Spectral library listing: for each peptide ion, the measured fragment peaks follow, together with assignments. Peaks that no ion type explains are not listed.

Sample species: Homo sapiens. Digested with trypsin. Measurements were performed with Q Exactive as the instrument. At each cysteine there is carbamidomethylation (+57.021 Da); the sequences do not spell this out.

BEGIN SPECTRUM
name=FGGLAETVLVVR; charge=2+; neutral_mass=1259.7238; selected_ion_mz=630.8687
      mass   Relative annotation
   886.535        999         y8
   815.498        554         y7
  1113.668        325        y11
   686.458        263         y6
  1056.642        172        y10
   262.119         85         b3
   585.409         59         y5
   486.342         52         y4
   120.081         30      Imm-F
   205.098         21         b2
   373.258         16         y3
   228.135         14 internal-GGL
   175.119         12         y1
END SPECTRUM
Est. probability: 0.99

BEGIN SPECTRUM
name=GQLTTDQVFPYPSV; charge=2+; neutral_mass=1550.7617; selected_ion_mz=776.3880
      mass   Relative annotation
   302.171        999         y3
   185.092        211 internal-PS
   562.290        177         y5
   205.118        101         y2
   465.234         90         y4
   233.128         78 internal-PY-CO
   186.087         72         b2
   261.124         64 internal-PY
   299.172         57         b3
   284.161         55     y3-H2O
   215.140         53 internal-LT
   400.219         52         b4
   157.097         50 internal-PS-CO
   187.144         39 internal-LT-CO
   245.130         31 internal-FP
   203.102         28 internal-TT
   136.076         23      Imm-Y
   120.081         20      Imm-F
END SPECTRUM
Est. probability: 0.99

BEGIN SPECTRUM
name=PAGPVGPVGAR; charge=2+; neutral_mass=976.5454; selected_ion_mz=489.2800
      mass   Relative annotation
   809.464        999         y9
   880.501        815        y10
   556.321        464         y6
   752.442        322         y8
   655.390        166         y7
   499.300        137         y5
   792.435         52     y9-NH3
   376.725         36      y8 2+
   226.119         35         b3
   141.102         33         a2
   169.097         28         b2
   539.296         26     y6-NH3
   155.082         14 internal-GP
   405.236         13      y9 2+
   254.150         10 internal-GPV
END SPECTRUM
Est. probability: 0.99